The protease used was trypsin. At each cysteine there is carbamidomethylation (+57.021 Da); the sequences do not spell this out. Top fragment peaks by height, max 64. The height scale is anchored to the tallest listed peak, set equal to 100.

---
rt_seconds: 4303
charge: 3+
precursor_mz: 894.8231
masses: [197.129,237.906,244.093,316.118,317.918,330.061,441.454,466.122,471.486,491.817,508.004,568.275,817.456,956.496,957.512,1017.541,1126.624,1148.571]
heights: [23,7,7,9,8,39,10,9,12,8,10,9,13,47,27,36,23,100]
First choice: HGPLALIDAEMPVIVVAPNNELLEK
Estimated confidence: weak, 60%
Other possibilities: other [weak, 40%]
Measured neutral mass: 2681.447 Da
Peak annotations: 197.13 PV internal | 244.09 NE internal | 568.28 PNNEL internal | 817.46 b(8) | 956.50 y(8) | 1017.54 b(10) | 1126.62 y(10) | 1148.57 b(11)